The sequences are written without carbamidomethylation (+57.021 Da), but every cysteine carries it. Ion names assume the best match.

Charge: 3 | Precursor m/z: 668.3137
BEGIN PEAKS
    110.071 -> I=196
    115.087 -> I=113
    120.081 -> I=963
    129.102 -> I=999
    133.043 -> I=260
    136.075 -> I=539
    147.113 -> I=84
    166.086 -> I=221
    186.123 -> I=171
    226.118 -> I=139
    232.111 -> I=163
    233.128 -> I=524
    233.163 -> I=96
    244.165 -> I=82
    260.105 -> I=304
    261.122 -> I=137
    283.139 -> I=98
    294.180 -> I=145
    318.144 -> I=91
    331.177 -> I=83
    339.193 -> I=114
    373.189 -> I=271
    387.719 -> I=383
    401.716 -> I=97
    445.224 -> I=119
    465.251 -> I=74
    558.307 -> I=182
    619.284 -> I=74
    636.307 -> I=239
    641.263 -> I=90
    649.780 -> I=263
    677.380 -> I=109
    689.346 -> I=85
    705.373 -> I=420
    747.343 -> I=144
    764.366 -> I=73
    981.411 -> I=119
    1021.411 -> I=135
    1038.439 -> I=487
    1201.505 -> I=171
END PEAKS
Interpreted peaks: 166.086: y1 +F; 294.180: y2 +K; 233.128: y4^2+ +GN; 636.307: y6 +GN; 764.366: y7 +Q; 981.411: y9 +GC; 1038.439: y10 +G; 1201.505: y11 +Y; 649.780: y12^2+ +P; 186.123: b2 +GK; 445.224: b4 +CV; 558.307: b5 +L; 705.373: b6 +F; 401.716: b7^2+ +P; 619.284: y6-17; 747.343: y7-17; 1021.411: y10-17; 641.263: y12-17^2+; 677.380: a6; 232.111: internal CV-28; 260.105: internal CV; 261.122: internal PY; 318.144: internal PYG; 373.189: internal CVL; 120.081: F immonium; 133.043: C(cam) immonium; 136.075: Y immonium
Shortlist:
- GKCVLFPYGGCQGNGNKF	99%
Modified residues: only the fixed ones
Elemental formula: C88H131N25O25S2
Theoretical neutral mass: 2001.9189 Da
Explained intensity: 72%
Bond coverage: 12 of 17
Protein match: Protein AMBP (AMBP, P02760)
Species: Homo sapiens
Observed mass: 2001.919 Da
Residues the ladder does not order: G1-K2, C3-V4, G10-C11, G13-N14, G15-N16

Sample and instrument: Organism(s): Homo sapiens. Conditions of this sample: material: urine; clinical group: healthy; extract: protein fraction (ultrafiltration retentate, digested); fraction: fraction 7-9; method: LC-MS/MS, Q Exactive. These are HCD spectra.